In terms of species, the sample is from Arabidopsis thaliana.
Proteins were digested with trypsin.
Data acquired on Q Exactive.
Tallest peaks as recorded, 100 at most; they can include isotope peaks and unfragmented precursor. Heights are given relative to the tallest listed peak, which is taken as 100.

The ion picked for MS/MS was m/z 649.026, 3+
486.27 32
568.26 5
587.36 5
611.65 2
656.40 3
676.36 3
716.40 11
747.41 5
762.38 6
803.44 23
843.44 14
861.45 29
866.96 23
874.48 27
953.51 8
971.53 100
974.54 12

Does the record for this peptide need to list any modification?
No modification to report.

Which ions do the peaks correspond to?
{"587.36": "y_5", "803.44": "y_7 +SE", "874.48": "y_8 +A", "971.53": "y_9 +P", "486.27": "y_9(2+)", "866.96": "y_16(2+)", "676.36": "b_6", "747.41": "b_7 +A", "861.45": "b_8 +N", "974.54": "b_9 +L", "953.51": "y_9-H2O", "843.44": "b_8-H2O"}

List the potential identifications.
LVGDKYANLPASEIRGNK - firm

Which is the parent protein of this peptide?
Fatty-acid-binding protein 1 (FAP1, Q9M1X2), residues 130 to 147.

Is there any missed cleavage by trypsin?
Uncut after K5 and R15; total 2.